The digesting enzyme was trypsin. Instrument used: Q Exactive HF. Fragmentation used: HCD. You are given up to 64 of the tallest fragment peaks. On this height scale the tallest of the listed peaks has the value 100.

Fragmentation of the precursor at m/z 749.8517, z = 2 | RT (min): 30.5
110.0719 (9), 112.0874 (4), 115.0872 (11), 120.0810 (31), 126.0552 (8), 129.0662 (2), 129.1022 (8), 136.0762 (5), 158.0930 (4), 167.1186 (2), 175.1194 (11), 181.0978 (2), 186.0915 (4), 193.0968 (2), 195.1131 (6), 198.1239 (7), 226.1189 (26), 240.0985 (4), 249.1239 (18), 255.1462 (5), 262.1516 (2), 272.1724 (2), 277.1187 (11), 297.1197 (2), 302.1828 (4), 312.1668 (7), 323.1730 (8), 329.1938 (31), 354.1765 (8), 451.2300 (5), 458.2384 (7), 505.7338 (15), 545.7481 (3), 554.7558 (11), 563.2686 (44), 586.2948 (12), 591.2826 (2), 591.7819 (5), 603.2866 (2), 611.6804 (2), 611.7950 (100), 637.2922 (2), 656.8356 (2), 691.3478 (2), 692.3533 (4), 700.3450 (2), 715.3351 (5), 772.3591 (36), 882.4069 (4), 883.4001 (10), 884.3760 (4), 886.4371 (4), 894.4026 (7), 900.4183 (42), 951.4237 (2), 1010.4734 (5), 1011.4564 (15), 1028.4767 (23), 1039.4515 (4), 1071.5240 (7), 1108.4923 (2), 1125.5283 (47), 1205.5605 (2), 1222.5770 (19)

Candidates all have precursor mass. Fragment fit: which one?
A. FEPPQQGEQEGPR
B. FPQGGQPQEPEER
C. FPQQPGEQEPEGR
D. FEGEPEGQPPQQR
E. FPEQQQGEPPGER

Option: A; peptide: FEPPQQGEQEGPR.

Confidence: 99%
Annotated peaks: 112.0874 (immonium R-NH3), 120.0810 (immonium F), 158.0930 (y1-NH3), 167.1186 (int PP-CO), 175.1194 (y1), 195.1131 (int PP), 198.1239 (int PQ-CO), 226.1189 (int PQ), 249.1239 (a2), 255.1462 (y2-NH3), 272.1724 (y2), 277.1187 (b2), 312.1668 (y3-NH3), 323.1730 (int PPQ), 329.1938 (y3), 354.1765 (int PQQ), 451.2300 (int PPQQ), 458.2384 (y4), 505.7338 (y9-H2O^2+), 554.7558 (y10-NH3^2+), 563.2686 (y10^2+), 586.2948 (y5), 603.2866 (y11-NH3^2+), 611.7950 (y11^2+), 637.2922 (int PPQQGE), 715.3351 (y6), 772.3591 (y7), 882.4069 (y8-H2O), 883.4001 (y8-NH3), 900.4183 (y8), 1010.4734 (y9-H2O), 1011.4564 (y9-NH3), 1028.4767 (y9), 1125.5283 (y10), 1205.5605 (y11-NH3), 1222.5770 (y11)